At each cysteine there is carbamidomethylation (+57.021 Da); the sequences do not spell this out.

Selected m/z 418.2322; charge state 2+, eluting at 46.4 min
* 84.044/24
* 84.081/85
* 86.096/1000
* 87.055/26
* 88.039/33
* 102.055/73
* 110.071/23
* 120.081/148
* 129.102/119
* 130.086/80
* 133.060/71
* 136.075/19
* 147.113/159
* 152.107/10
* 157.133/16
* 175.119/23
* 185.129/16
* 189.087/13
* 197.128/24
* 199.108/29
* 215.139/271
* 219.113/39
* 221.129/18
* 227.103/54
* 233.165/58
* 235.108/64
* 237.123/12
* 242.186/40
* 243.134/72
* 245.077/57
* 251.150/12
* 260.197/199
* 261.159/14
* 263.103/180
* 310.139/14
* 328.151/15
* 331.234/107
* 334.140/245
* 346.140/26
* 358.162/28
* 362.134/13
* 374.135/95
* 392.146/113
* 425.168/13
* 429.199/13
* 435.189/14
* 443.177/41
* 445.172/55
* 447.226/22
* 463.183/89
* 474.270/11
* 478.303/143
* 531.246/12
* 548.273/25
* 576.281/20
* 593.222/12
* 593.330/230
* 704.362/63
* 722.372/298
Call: LEDFALK (high, 99%)
Elemental formula: C39H62N8O12
Theoretical neutral mass: 834.4487 Da
Mass error: +1.3 ppm
Intensity explained: 86%
Cleavages seen: 6 of 6
Ion assignments: imm(L/I) 86.096 | y6 722.372 | a2 215.139 | DFA internal 334.140 | y5 593.330 | y2 260.197 | DF internal 263.103 | y1 147.113 | imm(F) 120.081 | y4 478.303 | y1-18 129.102 | EDF internal 392.146 | y3 331.234 | EDF-18 internal 374.135 | EDFA internal 463.183 | imm(K-17) 84.081 | y1-17 130.086 | imm(E) 102.055 | b2 243.134 | DF-28 internal 235.108 | y6-18 704.362 | ED internal 245.077 | y2-18 242.186 | FA internal 219.113 | imm(D) 88.039 | b3 358.162 | imm(E-18) 84.044 | DFAL internal 447.226 | AL-28 internal 157.133 | AL internal 185.129

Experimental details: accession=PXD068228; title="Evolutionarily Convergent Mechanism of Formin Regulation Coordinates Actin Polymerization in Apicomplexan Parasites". The sample derives from Toxoplasma gondii ME49. Sample details: strain: ME49; extract: in-gel tryptic digest. The proteins underwent trypsin digestion. The measurements were made on Orbitrap Eclipse.